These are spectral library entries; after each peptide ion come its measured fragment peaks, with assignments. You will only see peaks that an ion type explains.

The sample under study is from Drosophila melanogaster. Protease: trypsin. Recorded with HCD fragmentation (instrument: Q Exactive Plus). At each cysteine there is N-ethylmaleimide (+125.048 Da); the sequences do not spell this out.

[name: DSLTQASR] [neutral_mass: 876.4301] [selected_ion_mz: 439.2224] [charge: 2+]
MZ | I | Annotation
----- | ----- | -----
74.061 | 126 | imm(T)
84.045 | 152 | imm(Q-NH3)
86.097 | 999 | imm(L/I)
88.040 | 116 | a1
101.071 | 147 | imm(Q)
112.087 | 80 | imm(R-NH3)
175.071 | 152 | a2
175.119 | 212 | y1
203.066 | 176 | b2
298.139 | 108 | b3-H2O
333.189 | 100 | y3
372.703 | 33 | y7-H2O++
417.197 | 33 | b4
461.248 | 194 | y4
562.295 | 344 | y5
675.377 | 208 | y6
Confidence: 0.98

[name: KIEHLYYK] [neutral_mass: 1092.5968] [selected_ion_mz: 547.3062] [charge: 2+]
MZ | I | Annotation
----- | ----- | -----
84.045 | 39 | imm(E-H2O)
84.081 | 770 | imm(K-NH3)
86.097 | 225 | imm(L/I)
101.108 | 109 | a1
102.055 | 45 | imm(E)
110.072 | 98 | imm(H)
129.103 | 999 | y1-H2O
130.087 | 211 | y1-NH3
136.076 | 179 | imm(Y)
147.113 | 414 | y1
292.165 | 35 | y2-H2O
310.176 | 210 | y2
371.229 | 44 | b3
380.193 | 52 | internal-IEH
392.721 | 60 | b6++
473.241 | 123 | y3
483.258 | 73 | y7++
493.277 | 41 | internal-IEHL
508.287 | 39 | b4
538.794 | 321 | parent-NH3++
543.257 | 43 | internal-EHLY
586.326 | 66 | y4
621.373 | 90 | b5
723.383 | 83 | y5
784.434 | 100 | b6
834.417 | 39 | y6-H2O
852.425 | 295 | y6
919.500 | 45 | a7
947.496 | 112 | b7
965.510 | 204 | y7
Confidence: 0.99

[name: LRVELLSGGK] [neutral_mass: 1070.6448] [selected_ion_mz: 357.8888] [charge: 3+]
MZ | I | Annotation
----- | ----- | -----
84.045 | 36 | imm(E-H2O)
84.081 | 111 | imm(K-NH3)
86.097 | 999 | imm(L/I)
102.055 | 21 | imm(E)
129.102 | 148 | y1-H2O
130.087 | 56 | y1-NH3
147.113 | 88 | y1
165.592 | 12 | y4-H2O++
174.598 | 32 | y4++
186.124 | 37 | y2-H2O
199.181 | 46 | internal-LL-CO
201.124 | 26 | internal-LS
204.134 | 98 | y2
215.139 | 48 | internal-EL-CO
227.175 | 39 | internal-LL
231.139 | 18 | y5++
243.134 | 29 | internal-EL
249.655 | 23 | b4++
253.166 | 27 | b2-NH3
261.156 | 130 | y3
270.192 | 37 | b2
330.178 | 19 | y4-H2O
348.188 | 462 | y4
369.260 | 25 | b3
371.228 | 12 | internal-LLSG
443.262 | 30 | y5-H2O
461.272 | 81 | y5
470.309 | 36 | a4
498.304 | 316 | b4
583.391 | 54 | a5
593.376 | 12 | b5-H2O
611.388 | 324 | b5
724.473 | 26 | b6
Confidence: 0.99